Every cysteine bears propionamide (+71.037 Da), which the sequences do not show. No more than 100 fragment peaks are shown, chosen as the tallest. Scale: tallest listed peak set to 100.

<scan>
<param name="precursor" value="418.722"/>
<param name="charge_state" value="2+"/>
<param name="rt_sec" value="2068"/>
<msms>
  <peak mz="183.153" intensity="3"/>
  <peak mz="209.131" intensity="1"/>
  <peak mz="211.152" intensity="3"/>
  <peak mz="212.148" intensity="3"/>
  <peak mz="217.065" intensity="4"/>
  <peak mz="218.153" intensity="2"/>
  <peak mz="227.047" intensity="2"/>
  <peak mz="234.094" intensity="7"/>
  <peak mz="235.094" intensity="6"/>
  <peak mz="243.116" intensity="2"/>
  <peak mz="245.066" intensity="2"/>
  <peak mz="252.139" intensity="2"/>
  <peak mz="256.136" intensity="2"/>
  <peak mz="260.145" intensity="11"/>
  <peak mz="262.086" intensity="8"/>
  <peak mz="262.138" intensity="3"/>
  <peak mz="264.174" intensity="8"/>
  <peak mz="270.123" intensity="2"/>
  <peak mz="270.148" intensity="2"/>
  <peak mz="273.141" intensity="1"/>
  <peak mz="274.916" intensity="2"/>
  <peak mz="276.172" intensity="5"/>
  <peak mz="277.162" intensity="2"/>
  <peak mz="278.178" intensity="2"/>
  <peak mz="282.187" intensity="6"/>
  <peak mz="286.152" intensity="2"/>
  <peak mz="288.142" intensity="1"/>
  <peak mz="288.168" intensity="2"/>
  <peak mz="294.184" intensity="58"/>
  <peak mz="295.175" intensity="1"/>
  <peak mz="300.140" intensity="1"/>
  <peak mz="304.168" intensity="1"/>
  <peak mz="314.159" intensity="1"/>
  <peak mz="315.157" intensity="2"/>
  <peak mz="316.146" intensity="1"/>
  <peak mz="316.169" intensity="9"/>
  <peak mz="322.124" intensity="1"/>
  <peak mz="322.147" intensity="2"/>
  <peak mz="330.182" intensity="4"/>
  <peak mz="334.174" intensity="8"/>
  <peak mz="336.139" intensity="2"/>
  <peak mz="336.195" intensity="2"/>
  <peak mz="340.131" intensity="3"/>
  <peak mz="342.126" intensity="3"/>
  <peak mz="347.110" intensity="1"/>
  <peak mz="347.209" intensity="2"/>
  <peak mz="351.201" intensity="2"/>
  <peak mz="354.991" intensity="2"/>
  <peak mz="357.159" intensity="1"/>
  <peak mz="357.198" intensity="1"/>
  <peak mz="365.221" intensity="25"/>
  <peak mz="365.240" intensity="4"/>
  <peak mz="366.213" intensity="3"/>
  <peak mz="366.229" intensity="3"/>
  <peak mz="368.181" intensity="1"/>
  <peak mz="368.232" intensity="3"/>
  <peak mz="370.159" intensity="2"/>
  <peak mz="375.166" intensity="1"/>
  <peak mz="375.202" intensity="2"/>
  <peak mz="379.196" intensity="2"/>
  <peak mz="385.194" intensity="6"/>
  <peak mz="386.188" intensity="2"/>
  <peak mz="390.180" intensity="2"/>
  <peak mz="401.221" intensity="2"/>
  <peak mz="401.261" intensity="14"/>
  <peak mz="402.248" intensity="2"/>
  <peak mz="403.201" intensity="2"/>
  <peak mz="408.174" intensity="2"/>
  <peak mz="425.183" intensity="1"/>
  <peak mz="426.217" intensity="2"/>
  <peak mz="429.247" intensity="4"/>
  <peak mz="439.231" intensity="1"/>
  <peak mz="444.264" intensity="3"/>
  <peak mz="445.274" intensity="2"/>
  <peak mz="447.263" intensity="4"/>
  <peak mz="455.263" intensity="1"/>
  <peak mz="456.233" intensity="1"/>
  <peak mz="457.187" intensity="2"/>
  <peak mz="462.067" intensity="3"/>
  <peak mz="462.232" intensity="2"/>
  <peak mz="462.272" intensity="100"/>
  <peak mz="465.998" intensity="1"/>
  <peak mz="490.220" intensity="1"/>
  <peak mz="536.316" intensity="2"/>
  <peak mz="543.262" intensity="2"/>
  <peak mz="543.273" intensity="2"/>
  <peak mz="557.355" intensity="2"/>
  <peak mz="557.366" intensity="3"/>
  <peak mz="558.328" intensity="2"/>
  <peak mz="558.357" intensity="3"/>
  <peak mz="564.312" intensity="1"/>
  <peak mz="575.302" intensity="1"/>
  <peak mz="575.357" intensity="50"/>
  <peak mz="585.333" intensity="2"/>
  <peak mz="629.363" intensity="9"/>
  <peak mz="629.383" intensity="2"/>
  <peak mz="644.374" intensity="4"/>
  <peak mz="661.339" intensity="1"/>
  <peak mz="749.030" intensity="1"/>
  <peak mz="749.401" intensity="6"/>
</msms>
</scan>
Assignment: SCLPAFK (probable, 95%)
Modified residues: only the fixed ones | Elemental formula: C38H61N9O10S | Share of listed intensity explained: 56% | Bond coverage: 5 of 6 | Measured neutral mass: 835.429 Da
What each peak is:
m/z 234.09: a2
m/z 262.09: b2
m/z 276.17: y2-18
m/z 294.18: y2
m/z 347.21: y3-18
m/z 357.16: b3-18
m/z 365.22: y3
m/z 375.17: b3
m/z 375.20: y6^2+
m/z 385.19: CLP internal
m/z 429.25: LPAF internal
m/z 444.26: y4-18
m/z 462.27: y4
m/z 543.26: b5
m/z 558.33: y5-17
m/z 575.36: y5
m/z 749.40: y6

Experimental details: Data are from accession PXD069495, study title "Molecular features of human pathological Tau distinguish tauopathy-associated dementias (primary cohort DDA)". Taxon: Homo sapiens. The protease used was trypsin. The experiment used timsTOF Pro as its mass spectrometer.